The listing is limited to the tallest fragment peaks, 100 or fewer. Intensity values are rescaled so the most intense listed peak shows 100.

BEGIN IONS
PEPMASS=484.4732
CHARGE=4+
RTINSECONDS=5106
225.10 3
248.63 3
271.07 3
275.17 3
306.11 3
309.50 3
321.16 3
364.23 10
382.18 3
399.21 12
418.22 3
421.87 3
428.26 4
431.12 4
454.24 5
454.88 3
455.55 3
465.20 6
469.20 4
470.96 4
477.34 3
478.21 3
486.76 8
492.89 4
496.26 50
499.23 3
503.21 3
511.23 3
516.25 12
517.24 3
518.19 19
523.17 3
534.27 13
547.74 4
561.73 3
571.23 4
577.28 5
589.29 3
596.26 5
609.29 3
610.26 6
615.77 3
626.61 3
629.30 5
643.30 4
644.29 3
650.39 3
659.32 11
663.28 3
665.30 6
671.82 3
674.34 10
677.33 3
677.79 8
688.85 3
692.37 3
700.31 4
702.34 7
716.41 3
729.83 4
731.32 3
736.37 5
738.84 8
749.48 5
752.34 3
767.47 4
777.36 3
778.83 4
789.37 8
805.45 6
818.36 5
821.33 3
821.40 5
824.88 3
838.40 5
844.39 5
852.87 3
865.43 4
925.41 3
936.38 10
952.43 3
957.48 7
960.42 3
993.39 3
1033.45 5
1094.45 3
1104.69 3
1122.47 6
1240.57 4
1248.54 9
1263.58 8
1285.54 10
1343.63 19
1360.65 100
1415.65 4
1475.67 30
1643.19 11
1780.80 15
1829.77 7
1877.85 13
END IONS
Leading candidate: GPSW(diox)DPFRDWYPHSR - 0.85; or something else - 0.15
Mods: dioxidation on W4
Intensity explained: 46%
Backbone bonds with an ion: 9 of 14
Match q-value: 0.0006
Protein match: Heat shock protein beta-1 (HSPB1, P04792)
Precursor neutral mass: 1933.864 Da
Residues whose order the peaks leave open: S3-W4, F7-R8, D9-W10, H13-R15
Interpreted peaks: y_3 = 399.21, y_4 = 496.26, y_4^2+ = 248.63, y_5 = 659.32, y_7 = 960.42, y_9 = 1263.58, y_9^3+ = 421.87, y_10 = 1360.65, y_11 = 1475.67, y_13 = 1780.80, y_14 = 1877.85, y_14^3+ = 626.61, y_3-NH3 = 382.18, y_5-H2O^2+ = 321.16, y_10-NH3 = 1343.63, y_10-H2O^2+ = 671.82, y_11-NH3^2+ = 729.83, internal HS = 225.10, internal SW(diox) = 306.11, internal PSW(diox)D = 518.19, internal PFRDW = 702.34

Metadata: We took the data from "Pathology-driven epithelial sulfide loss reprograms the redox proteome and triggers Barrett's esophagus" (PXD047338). Sample from Homo sapiens. The digestion used trypsin. Instrument | timsTOF Pro 2.